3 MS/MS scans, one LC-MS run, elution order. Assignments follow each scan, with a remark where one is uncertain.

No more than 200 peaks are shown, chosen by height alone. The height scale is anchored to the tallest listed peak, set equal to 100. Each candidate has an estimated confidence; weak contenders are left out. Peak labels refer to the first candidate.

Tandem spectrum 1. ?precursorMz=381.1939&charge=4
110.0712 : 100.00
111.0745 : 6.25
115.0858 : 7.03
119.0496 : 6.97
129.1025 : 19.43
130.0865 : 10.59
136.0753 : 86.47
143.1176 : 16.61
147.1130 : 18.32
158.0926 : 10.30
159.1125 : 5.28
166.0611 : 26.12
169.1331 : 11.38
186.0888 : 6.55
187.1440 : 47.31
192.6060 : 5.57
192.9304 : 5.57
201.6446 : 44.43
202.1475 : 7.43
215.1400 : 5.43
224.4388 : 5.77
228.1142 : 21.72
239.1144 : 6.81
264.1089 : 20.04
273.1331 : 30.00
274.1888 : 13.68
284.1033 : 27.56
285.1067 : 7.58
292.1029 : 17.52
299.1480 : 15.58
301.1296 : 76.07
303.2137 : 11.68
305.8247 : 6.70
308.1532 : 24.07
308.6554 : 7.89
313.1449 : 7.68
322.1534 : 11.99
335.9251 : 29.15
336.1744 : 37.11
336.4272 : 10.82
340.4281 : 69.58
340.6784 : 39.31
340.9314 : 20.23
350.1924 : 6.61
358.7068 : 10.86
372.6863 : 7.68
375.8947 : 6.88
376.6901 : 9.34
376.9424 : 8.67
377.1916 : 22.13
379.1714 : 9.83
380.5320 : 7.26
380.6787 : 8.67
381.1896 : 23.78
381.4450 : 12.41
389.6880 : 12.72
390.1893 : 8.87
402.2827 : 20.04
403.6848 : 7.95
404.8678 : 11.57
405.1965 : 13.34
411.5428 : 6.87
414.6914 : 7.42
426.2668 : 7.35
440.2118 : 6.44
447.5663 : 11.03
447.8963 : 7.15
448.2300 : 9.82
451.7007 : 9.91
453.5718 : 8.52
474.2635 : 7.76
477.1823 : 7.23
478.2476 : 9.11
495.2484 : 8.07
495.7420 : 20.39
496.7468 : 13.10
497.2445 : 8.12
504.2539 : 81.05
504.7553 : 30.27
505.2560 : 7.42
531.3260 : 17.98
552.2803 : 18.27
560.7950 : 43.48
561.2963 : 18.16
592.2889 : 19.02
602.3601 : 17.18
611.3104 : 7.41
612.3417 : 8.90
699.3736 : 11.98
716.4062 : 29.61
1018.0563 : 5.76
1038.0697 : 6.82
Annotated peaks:
147.1130  y1
303.2137  y2
402.2827  y3
201.6446  y3 2+
531.3260  y4
602.3601  y5
716.4062  y6
358.7068  y6 2+
504.2539  y9 2+
560.7950  y10 2+
453.5718  y12 3+
340.4281  y12 4+
301.1296  b2
403.6848  b7 2+
129.1025  y1-H2O
130.0865  y1-NH3
699.3736  y6-NH3
350.1924  y6-NH3 2+
495.2484  y9-H2O 2+
495.7420  y9-NH3 2+
552.2803  y10-NH3 2+
451.7007  b8-H2O 2+
273.1331  a2
376.6901  p-H2O 4+
376.9424  p-NH3 4+
158.0926  NA-CO internal
186.0888  NA internal
187.1440  TI-CO internal
215.1400  TI internal
239.1144  HT internal
292.1029  N[Ammonia-loss]GH internal
110.0712  H immonium
136.0753  Y immonium
111.0745  H immonium iso1
202.1475  y3 2+ iso1
340.6784  y12 4+ iso1
340.9314  y12 4+ iso2
504.7553  y9 2+ iso1
505.2560  y9 2+ iso2
561.2963  y10 2+ iso1
Leading candidate: YHTIN[Ammonia-loss]GHNAEVRK (70%) / other (30%)

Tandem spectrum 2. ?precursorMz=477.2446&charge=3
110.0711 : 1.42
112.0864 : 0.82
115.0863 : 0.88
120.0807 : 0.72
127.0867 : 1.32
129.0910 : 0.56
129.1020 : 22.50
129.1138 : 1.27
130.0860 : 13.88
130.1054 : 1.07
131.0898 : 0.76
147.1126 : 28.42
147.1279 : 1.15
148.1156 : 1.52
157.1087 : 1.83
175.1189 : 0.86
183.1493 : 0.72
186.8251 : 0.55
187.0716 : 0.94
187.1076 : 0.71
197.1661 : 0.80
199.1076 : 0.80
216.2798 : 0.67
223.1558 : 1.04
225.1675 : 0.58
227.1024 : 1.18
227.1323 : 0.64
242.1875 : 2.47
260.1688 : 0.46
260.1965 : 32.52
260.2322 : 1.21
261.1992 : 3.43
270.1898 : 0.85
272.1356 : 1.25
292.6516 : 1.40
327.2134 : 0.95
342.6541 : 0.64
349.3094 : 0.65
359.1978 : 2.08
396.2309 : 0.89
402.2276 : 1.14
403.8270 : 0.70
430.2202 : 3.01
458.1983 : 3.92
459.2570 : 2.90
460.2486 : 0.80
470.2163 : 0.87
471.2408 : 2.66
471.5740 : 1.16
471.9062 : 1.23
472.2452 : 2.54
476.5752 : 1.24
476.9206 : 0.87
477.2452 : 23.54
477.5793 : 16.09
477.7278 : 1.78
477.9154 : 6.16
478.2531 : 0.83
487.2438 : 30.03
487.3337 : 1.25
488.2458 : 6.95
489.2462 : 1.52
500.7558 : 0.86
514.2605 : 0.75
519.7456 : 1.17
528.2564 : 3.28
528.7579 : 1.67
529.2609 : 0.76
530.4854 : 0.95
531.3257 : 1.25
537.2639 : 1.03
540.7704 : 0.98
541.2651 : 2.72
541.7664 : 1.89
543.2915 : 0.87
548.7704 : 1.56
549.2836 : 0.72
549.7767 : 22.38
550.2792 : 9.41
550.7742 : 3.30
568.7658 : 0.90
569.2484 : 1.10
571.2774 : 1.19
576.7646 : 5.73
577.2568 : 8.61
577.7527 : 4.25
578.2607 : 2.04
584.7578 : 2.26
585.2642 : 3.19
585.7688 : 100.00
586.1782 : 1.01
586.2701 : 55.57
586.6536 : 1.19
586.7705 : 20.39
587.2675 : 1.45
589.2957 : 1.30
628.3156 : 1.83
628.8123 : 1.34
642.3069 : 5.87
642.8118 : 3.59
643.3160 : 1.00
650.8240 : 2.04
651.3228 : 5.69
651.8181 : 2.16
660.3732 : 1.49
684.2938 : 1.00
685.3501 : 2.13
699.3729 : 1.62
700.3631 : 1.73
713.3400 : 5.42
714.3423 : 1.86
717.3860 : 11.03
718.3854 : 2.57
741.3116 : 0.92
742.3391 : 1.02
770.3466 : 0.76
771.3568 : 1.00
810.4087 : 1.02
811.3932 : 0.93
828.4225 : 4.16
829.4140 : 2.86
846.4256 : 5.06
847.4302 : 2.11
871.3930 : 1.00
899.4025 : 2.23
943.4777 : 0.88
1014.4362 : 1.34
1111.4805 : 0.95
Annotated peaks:
147.1126  y1
260.1965  y2
531.3257  y4
660.3732  y5
717.3860  y6
359.1978  y6 2+
846.4256  y7
943.4777  y8
500.7558  y9 2+
270.1898  b2
327.2134  b3
430.2202  b4
487.2438  b5
292.6516  b6 2+
713.3400  b7
899.4025  b9
528.2564  b10 2+
585.7688  b11 2+
642.3069  b12 2+
129.1020  y1-H2O
130.0860  y1-NH3
242.1875  y2-H2O
699.3729  y6-H2O
700.3631  y6-NH3
828.4225  y7-H2O
127.0867  b2-NH3 2+
470.2163  b5-NH3
519.7456  b10-NH3 2+
576.7646  b11-H2O 2+
577.2568  b11-NH3 2+
129.1138  a1
402.2276  a4
471.2408  p-H2O 3+
477.2452  p 3+
187.0716  EG internal
199.1076  PE-CO internal
227.1024  PE internal
272.1356  RD internal
458.1983  GERD internal
514.2605  ERDI internal
684.2938  PEGERD internal
112.0864  R-NH3 immonium
130.1054  y1-H2O iso1
131.0898  y1-NH3 iso1
148.1156  y1 iso1
261.1992  y2 iso1
471.5740  p-H2O 3+ iso1
471.9062  p-H2O 3+ iso2
477.5793  p 3+ iso1
477.9154  p 3+ iso2
478.2531  p 3+ iso3
488.2458  b5 iso1
489.2462  b5 iso2
528.7579  b10 2+ iso1
529.2609  b10 2+ iso2
586.2701  b11 2+ iso1
586.7705  b11 2+ iso2
587.2675  b11 2+ iso3
642.8118  b12 2+ iso1
643.3160  b12 2+ iso2
714.3423  b7 iso1
718.3854  y6 iso1
847.4302  y7 iso1
Leading candidate: RLGCGPEGERDIK (99%)

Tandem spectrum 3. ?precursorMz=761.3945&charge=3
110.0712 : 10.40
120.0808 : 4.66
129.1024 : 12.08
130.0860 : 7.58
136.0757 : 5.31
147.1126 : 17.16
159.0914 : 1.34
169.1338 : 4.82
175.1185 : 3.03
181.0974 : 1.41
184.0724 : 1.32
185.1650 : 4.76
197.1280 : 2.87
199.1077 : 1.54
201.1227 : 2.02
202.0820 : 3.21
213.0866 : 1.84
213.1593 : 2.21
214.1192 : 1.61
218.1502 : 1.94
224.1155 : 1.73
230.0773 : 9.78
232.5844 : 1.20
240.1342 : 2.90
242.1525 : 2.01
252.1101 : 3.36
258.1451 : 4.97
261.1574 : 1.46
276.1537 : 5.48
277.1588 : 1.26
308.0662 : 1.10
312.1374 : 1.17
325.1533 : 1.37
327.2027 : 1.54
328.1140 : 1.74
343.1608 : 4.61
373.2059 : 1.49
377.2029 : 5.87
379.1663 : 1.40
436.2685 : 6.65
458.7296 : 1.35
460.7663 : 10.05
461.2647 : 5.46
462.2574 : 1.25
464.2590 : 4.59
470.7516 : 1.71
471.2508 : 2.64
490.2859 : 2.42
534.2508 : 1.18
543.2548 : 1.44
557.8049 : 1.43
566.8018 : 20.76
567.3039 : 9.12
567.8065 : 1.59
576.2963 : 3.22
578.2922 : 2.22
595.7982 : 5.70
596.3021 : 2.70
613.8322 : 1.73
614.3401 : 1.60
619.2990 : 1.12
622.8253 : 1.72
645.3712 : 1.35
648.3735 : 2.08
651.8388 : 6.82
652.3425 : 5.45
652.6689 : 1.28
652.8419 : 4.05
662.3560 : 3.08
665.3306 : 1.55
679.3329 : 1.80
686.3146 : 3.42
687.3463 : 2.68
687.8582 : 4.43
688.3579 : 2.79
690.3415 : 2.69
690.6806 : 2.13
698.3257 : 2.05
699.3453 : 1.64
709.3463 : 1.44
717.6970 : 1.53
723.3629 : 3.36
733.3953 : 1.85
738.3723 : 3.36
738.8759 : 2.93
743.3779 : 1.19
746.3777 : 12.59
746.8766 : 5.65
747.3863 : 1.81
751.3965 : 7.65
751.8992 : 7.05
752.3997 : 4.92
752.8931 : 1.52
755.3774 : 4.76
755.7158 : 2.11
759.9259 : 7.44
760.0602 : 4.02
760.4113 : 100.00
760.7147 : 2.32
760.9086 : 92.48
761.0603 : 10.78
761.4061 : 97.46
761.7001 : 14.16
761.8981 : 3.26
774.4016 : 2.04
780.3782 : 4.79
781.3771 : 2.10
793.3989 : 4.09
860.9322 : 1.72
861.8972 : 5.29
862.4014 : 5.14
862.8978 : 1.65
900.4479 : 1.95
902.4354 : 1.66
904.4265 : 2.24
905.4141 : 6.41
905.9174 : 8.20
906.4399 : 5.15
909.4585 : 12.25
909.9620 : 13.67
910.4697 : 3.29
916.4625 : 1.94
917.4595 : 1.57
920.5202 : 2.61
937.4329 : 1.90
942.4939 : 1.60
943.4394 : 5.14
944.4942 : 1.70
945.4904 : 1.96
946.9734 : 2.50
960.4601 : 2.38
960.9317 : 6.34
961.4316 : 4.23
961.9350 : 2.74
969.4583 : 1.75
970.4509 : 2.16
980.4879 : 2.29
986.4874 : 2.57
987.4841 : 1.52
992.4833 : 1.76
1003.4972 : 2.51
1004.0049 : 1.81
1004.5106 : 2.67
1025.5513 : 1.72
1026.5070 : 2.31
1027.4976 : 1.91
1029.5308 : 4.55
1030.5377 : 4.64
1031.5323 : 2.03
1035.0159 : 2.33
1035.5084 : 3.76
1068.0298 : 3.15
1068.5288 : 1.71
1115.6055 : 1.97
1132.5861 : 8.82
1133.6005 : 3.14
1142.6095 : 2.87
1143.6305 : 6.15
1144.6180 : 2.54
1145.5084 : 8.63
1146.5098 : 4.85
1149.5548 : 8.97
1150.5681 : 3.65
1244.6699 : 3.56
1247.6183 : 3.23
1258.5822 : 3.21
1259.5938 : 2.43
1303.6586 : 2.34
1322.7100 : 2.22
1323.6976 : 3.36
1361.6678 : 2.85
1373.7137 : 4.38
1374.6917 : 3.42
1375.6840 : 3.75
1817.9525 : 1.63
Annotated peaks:
147.1126  y1
276.1537  y2
920.5202  y7
460.7663  y7 2+
1132.5861  y9
566.8018  y9 2+
1247.6183  y10
1375.6840  y11
860.9322  y14 2+
909.4585  y15 2+
1035.0159  y17 2+
690.3415  y17 3+
723.3629  y18 3+
213.1593  b2
327.2027  b3
464.2590  b4
662.3560  b6
793.3989  b7
1149.5548  b10
1361.6678  b12
946.9734  b16 2+
1003.4972  b17 2+
1068.0298  b18 2+
129.1024  y1-H2O
130.0860  y1-NH3
258.1451  y2-H2O
557.8049  y9-H2O 2+
679.3329  y11-H2O 2+
900.4479  y15-H2O 2+
969.4583  y16-NH3 2+
1026.5070  y17-NH3 2+
185.1650  a2
436.2685  a4
755.3774  p-NH3 3+
761.0603  p 3+
328.1140  DPD internal
686.3146  PTMLQD internal
110.0712  H immonium
120.0808  F immonium
277.1588  y2 iso1
461.2647  y7 2+ iso1
567.3039  y9 2+ iso1
567.8065  y9 2+ iso2
690.6806  y17 3+ iso1
755.7158  p-NH3 3+ iso1
909.9620  y15 2+ iso1
910.4697  y15 2+ iso2
1004.0049  b17 2+ iso1
1004.5106  b17 2+ iso2
1035.5084  y17 2+ iso1
1068.5288  b18 2+ iso1
1150.5681  b10 iso1
Leading candidate: IVNHPTMLQDPDVREFLEK isolated at M+1 (99%)

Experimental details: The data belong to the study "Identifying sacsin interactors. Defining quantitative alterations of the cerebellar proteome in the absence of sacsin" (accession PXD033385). The study covers Homo sapiens and Mus musculus. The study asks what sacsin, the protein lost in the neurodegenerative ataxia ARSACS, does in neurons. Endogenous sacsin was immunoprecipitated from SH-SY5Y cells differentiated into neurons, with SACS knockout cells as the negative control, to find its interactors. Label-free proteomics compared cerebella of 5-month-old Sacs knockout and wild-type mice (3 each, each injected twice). Peptides were produced with trypsin as the protease. Fragmentation used: HCD.